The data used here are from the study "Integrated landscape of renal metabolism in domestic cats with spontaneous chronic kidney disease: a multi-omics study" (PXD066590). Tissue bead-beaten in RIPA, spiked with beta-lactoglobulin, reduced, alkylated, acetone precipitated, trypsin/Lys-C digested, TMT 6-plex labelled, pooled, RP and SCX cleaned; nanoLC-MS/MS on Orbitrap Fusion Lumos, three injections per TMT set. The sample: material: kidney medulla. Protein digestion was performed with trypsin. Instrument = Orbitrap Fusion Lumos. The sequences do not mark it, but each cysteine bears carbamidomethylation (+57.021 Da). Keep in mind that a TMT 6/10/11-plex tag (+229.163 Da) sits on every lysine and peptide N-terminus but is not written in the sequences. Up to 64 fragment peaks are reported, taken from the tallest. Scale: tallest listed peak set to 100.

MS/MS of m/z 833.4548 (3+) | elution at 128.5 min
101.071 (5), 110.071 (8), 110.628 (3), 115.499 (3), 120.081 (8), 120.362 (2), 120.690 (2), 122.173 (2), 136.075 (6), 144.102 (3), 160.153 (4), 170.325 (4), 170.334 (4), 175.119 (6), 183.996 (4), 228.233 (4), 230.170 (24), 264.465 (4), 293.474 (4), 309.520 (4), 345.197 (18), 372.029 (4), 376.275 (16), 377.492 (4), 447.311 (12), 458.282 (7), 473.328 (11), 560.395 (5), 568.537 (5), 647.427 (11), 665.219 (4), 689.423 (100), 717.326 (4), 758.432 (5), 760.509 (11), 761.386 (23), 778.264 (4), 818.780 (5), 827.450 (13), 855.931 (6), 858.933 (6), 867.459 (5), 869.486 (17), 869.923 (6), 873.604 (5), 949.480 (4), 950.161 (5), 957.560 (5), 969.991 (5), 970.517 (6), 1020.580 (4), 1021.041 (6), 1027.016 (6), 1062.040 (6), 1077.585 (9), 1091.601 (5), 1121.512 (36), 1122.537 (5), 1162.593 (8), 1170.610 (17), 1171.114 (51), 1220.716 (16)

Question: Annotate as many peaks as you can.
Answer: 376.275 = y_1 +K, 447.311 = y_2 +A, 560.395 = y_3 +L, 647.427 = y_4 +S, 760.509 = y_5 +L, 873.604 = y_6 +L, 689.423 = y_10^2+, 869.486 = y_14^2+, 970.517 = y_16^2+ +SD, 1021.041 = y_17^2+ +T, 1077.585 = y_18^2+ +I, 345.197 = b_1 +D, 458.282 = b_2 +I, 761.386 = b_5 +TSD, 1121.512 = b_9, 869.923 = b_14^2+, 969.991 = b_16^2+ +LS, 1062.040 = b_18^2+ +LA, 827.450 = precursor-H2O^3+, 136.075 = imm. Y, 230.170 = tag ion

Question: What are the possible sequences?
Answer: DITSDTSGDYRNALLSLAK
Certainty: very strong, 99%

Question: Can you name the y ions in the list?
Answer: y1, y2, y3, y4, y5, y6, y10, y14, y16, y17 and y18.